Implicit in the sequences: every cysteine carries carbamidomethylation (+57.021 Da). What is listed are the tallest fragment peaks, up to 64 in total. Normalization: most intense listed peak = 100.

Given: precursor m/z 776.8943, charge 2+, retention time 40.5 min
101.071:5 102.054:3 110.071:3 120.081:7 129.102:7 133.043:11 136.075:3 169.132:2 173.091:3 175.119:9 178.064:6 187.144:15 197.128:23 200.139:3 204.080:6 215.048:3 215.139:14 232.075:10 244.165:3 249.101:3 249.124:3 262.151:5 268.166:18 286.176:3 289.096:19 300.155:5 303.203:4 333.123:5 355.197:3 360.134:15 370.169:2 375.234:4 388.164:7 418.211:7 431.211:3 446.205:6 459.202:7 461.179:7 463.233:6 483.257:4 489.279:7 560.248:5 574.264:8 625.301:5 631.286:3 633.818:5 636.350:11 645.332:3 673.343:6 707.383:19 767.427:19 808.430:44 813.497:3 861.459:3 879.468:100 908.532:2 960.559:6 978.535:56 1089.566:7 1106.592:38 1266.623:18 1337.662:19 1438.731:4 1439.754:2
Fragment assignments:
* 175.119 = y1 +R
* 262.151 = y2 +S
* 375.234 = y3 +L
* 489.279 = y4 +N
* 636.350 = y5 +F
* 707.383 = y6 +A
* 808.430 = y7 +T
* 879.468 = y8 +A
* 978.535 = y9 +V
* 1106.592 = y10 +Q
* 1266.623 = y11 +C
* 633.818 = y11++
* 1337.662 = y12 +A
* 215.139 = b2 +LT
* 286.176 = b3 +A
* 446.205 = b4 +C
* 574.264 = b5 +Q
* 861.459 = y8-H2O
* 1089.566 = y10-NH3
* 625.301 = y11-NH3++
* 197.128 = b2-H2O
* 268.166 = b3-H2O
* 187.144 = a2
* 418.211 = a4
* 173.091 = int(TA)
* 204.080 = int(AC-CO)
* 232.075 = int(AC)
* 289.096 = int(CQ)
* 333.123 = int(TAC)
* 360.134 = int(ACQ)
* 388.164 = int(CQV)
* 459.202 = int(ACQV)
* 461.179 = int(TACQ)
* 101.071 = Imm-Q
* 120.081 = Imm-F
* 133.043 = Imm-C(cam)
Peptide call: LTACQVATAFNLSR at M+1 (90%)
Matched intensity: 82%
Cleavages seen: 12 of 13
Organism: Homo sapiens
Observed mass: 1551.774 Da (M+1 peak)

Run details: The sample comes from Homo sapiens. Cleaved with trypsin. Fragmentation = HCD.